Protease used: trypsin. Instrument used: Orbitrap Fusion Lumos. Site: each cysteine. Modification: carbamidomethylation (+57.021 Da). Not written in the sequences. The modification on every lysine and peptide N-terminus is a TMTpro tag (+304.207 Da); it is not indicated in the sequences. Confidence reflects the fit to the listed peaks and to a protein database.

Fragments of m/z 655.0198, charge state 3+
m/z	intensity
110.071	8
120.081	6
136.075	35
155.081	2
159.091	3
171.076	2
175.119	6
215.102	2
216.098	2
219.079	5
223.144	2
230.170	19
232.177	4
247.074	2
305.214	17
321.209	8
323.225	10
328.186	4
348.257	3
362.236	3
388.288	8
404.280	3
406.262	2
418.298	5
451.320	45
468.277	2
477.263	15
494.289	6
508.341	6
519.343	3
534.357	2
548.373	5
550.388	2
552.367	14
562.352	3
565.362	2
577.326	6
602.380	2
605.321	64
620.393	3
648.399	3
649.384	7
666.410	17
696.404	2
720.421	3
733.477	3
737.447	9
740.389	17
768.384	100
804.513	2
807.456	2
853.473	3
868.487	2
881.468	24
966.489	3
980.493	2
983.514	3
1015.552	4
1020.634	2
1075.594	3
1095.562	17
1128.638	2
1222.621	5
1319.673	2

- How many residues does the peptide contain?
  Residues: 12.

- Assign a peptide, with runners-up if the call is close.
  GDQYIVDMANTK (prob. 0.99)

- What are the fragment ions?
  451.320 y1; 552.367 y2; 666.410 y3; 737.447 y4; 868.487 y5; 983.514 y6; 362.236 b1; 477.263 b2; 605.321 b3; 768.384 b4; 881.468 b5; 1095.562 b7; 534.357 y2-H2O; 648.399 y3-H2O; 649.384 y3-NH3; 720.421 y4-NH3; 966.489 y6-NH3; 577.326 a3; 740.389 a4; 853.473 a5; 215.102 int. VD; 216.098 int. NT; 219.079 int. DM-CO; 247.074 int. DM; 328.186 int. IVD; 136.075 imm Y; 305.214 intact tag

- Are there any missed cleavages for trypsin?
  No missed cleavages.